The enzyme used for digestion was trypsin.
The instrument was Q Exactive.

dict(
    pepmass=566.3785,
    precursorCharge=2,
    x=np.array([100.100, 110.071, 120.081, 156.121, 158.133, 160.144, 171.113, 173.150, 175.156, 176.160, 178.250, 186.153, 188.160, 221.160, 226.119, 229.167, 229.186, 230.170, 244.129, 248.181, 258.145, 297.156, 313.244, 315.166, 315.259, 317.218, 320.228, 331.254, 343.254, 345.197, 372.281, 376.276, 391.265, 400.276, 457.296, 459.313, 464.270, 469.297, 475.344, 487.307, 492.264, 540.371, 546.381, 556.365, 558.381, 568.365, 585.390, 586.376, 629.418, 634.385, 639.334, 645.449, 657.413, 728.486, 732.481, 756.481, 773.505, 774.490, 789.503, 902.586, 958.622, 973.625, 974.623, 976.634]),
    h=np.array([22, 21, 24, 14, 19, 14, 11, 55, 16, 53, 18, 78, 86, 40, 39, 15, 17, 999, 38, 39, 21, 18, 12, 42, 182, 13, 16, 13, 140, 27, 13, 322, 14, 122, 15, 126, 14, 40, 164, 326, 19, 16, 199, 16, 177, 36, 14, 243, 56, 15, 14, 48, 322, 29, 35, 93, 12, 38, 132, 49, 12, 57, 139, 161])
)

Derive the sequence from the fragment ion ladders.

The 2+ precursor ion, m/z 566.3785, has neutral mass 1130.742 Da.

Reading from the C-terminal end, the y series starts at water plus a proton (19.018):
y1 376.276: +357.258 = K(+229.16)
y2 475.344: +99.068 = V
y3 546.381: +71.037 = A
y4 645.449: +99.068 = V
y5 732.481: +87.032 = S
y6 789.503: +57.022 = G
The gap from the last y ion to the whole peptide (MH+) is 342.25, which corresponds to L/I with the terminal +229.16

Take a proton (1.007) as the start and read the b series from the N-terminus:
b1 343.254: +342.247 = L/I with the terminal +229.16
b2 400.276: +57.022 = G
b3 487.307: +87.031 = S
b4 586.376: +99.069 = V
b5 657.413: +71.037 = A
b6 756.481: +99.068 = V
Step from the final b ion to the whole peptide (MH+ - H2O): 357.26 = K(+229.16)

Peptide matched to the spectrum: (+229.16)-LGSVAVK(+229.16), computed mass 1130.743 Da. Note that the steps do not separate L from I.

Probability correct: 99%
Matched peaks: 171.113 (int VA) | 226.119 (int GSV-H2O) | 230.170 (tag ion) | 244.129 (int GSV) | 258.145 (int SVA) | 315.166 (int GSVA) | 315.259 (a1) | 343.254 (b1) | 372.281 (a2) | 376.276 (y1) | 400.276 (b2) | 459.313 (a3) | 469.297 (b3-H2O) | 475.344 (y2) | 487.307 (b3) | 546.381 (y3) | 558.381 (a4) | 568.365 (b4-H2O) | 586.376 (b4) | 629.418 (a5) | 645.449 (y4) | 657.413 (b5) | 728.486 (a6) | 732.481 (y5) | 756.481 (b6) | 789.503 (y6)